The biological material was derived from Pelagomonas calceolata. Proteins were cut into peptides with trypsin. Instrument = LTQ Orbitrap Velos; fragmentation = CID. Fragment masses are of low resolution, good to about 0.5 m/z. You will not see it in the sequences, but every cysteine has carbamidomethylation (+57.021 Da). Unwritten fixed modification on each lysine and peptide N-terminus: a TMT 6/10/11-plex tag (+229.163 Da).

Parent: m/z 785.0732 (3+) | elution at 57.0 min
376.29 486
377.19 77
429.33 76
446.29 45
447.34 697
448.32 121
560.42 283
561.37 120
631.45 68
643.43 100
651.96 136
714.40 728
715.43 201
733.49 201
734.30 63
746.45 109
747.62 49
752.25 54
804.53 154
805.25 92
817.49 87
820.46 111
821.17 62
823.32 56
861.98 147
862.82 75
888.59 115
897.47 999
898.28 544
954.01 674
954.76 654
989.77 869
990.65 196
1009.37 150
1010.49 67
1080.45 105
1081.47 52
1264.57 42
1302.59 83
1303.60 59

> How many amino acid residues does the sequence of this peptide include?
The peptide is 20 residues long.

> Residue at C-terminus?
Lysine (K)

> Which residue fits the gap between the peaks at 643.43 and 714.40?
The match is alanine (A): gap 70.97, residue mass 71.04.

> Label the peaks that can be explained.
y1 +K 376.29; y2 +A 447.34; y3 +L 560.42; y4 +A 631.45; y5 +D 746.45; y6 +A 817.49; y7 +A 888.59; y14²⁺ 820.46; b5 643.43; b6 +A 714.40; b12 1302.59; b12²⁺ 651.96; b13²⁺ +Y 733.49; b15²⁺ +AA 804.53; b16²⁺ +D 861.98; b17²⁺ +A 897.47; b18²⁺ +L 954.01; b19²⁺ +A 989.77; y2-H2O 429.33; b10-H2O 1080.45; y1+i 377.19; y2+i 448.32; y3+i 561.37; b6+i 715.43; y5+i 747.62; b10-H2O+i 1081.47; b12+i 1303.60

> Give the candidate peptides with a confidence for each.
#1 AAAEAAPGDDGFYAADALAK, firm